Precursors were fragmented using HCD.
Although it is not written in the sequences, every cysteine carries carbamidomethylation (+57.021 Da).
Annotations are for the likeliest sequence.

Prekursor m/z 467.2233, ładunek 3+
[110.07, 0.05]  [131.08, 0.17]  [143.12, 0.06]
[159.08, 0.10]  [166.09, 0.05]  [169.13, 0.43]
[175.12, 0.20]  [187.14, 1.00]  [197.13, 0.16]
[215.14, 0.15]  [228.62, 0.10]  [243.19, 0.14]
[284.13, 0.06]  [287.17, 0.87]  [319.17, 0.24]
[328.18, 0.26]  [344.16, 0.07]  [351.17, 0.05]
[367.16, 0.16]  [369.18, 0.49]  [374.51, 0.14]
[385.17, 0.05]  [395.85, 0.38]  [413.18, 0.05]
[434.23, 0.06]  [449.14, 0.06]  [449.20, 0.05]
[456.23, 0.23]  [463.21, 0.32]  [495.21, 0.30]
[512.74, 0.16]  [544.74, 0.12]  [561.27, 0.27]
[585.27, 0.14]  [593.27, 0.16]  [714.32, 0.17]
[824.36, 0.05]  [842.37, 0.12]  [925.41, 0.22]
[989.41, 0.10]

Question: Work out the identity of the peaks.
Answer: 175.12 -> y1, 319.17 -> y3, 456.23 -> y4, 228.62 -> y4²⁺, 585.27 -> y5, 714.32 -> y6, 842.37 -> y7, 989.41 -> y8, 495.21 -> y8²⁺, 544.74 -> y9²⁺, 593.27 -> y10²⁺, 395.85 -> y10³⁺, 215.14 -> b2, 284.13 -> y5-H2O²⁺, 824.36 -> y7-H2O, 413.18 -> y7-NH3²⁺, 925.41 -> y8-CH4SO, 463.21 -> y8-CH4SO²⁺, 512.74 -> y9-CH4SO²⁺, 561.27 -> y10-CH4SO²⁺, 197.13 -> b2-H2O, 187.14 -> a2, 344.16 -> int(PVM[+15.9949]), 110.07 -> immonium H

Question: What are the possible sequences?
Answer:
1. TLPVM[+15.9949]QEEHGSR 0.99